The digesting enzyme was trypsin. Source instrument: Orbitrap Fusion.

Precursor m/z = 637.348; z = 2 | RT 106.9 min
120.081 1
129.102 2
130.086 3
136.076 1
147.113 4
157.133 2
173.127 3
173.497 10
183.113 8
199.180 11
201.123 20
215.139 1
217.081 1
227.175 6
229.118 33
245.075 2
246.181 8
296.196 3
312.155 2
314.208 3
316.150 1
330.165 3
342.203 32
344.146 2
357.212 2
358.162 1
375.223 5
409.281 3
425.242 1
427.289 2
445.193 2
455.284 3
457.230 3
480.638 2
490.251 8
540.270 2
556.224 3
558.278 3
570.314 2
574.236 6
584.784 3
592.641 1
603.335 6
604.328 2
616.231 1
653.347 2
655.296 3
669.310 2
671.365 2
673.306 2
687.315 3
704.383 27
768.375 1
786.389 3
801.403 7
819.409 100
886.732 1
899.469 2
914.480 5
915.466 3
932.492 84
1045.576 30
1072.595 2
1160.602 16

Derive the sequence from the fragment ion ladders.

In neutral form, the 2+ precursor at m/z 637.348 has a mass of 1272.681 Da.

From the C-terminus, the y series, with water plus one proton (19.018) as its origin:
y1 147.113: +128.095 = K
y2 246.181: +99.068 = V
y3 375.223: +129.042 = E
y4 490.251: +115.028 = D
y5 603.335: +113.084 = L/I
y6 704.383: +101.048 = T
y7 819.409: +115.026 = D
y8 932.492: +113.083 = L/I
y9 1045.576: +113.084 = L/I
y10 1160.602: +115.026 = D
What is left from the last y ion to MH+: 113.09 = L/I

b series (read from the N-terminus; start 1.007, a proton):
b2 229.118: +228.111 = possibly D + L/I, or E + V, or M + P
b3 342.203: +113.085 = L/I
b4 455.284: +113.081 = L/I
b5 570.314: +115.030 = D
b6 671.365: +101.051 = T
b8 899.469: +228.104 = possibly D + L/I, or E + V, or M + P, or N + N
Last b ion to whole peptide (MH+, less water): 356.21 = a gap of unknown composition

So the match is LDILDTLDEVK, and its mass works out to 1272.681 Da. The mass differences alone cannot distinguish L from I.

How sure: confident
Fragment assignments: 129.102 (y1-H2O+) | 130.086 (y1-NH3+) | 147.113 (y1+) | 199.180 (internal IL-CO) | 201.123 (a2+) | 215.139 (internal TL) | 217.081 (internal DT) | 227.175 (internal IL) | 229.118 (b2+) | 245.075 (internal DE) | 246.181 (y2+) | 312.155 (internal LDT-H2O) | 314.208 (a3+) | 330.165 (internal LDT) | 342.203 (b3+) | 344.146 (internal DEV) | 357.212 (y3-H2O+) | 358.162 (internal LDE) | 375.223 (y3+) | 427.289 (a4+) | 445.193 (internal DTLD) | 455.284 (b4+) | 457.230 (internal DILD) | 490.251 (y4+) | 570.314 (b5+) | 603.335 (y5+) | 653.347 (b6-H2O+) | 671.365 (b6+) | 704.383 (y6+) | 801.403 (y7-H2O+) | 819.409 (y7+) | 899.469 (b8+) | 914.480 (y8-H2O+) | 915.466 (y8-NH3+) | 932.492 (y8+) | 1045.576 (y9+) | 1160.602 (y10+)